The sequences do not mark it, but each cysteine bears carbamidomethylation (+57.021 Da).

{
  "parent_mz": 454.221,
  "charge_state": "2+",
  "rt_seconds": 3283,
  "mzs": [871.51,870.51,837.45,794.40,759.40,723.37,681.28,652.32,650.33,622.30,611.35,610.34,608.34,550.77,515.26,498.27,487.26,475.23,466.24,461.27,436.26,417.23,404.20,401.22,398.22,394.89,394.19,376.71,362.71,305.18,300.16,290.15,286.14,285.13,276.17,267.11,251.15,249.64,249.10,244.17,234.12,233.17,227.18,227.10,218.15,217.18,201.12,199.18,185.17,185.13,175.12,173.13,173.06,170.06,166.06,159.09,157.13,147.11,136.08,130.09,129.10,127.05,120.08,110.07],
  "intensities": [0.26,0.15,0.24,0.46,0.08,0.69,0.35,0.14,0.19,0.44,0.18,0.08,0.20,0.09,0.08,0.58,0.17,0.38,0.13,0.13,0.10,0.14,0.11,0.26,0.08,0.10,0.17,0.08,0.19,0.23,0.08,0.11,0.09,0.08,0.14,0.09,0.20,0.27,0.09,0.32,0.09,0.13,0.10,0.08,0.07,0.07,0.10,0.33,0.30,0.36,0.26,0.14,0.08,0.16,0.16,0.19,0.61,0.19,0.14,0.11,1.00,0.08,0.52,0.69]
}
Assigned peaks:
- 120.08: imm(F)
- 129.10: y1-H2O
- 130.09: y1-NH3
- 147.11: y1
- 173.06: b2
- 244.17: y2
- 286.14: b3
- 404.20: y3
- 475.23: y4
- 622.30: y5
Best candidate: GDLFACPK - very high
Modifications: only the fixed ones | Calculated monoisotopic mass: 906.4269 Da | Share of listed intensity explained: 23% | Bonds covered: 6 of 7 | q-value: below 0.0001 | Protein: ADP-ribose glycohydrolase OARD1 (Oard1, Q8R5F3) | Protein's organism: Mus musculus | Order not shown by the fragments: G1-D2
Probably mixed in: LADFGVSAK/2 at m/z 454.25, with b2 185.13, y2 218.15, b3 300.16, y3 305.18, y5 461.27, y6 608.34, y7 723.37, y8 794.40

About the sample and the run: Source organism: Mus musculus. Proteolysis: trypsin. Recorded with HCD fragmentation (instrument: Q Exactive HF-X).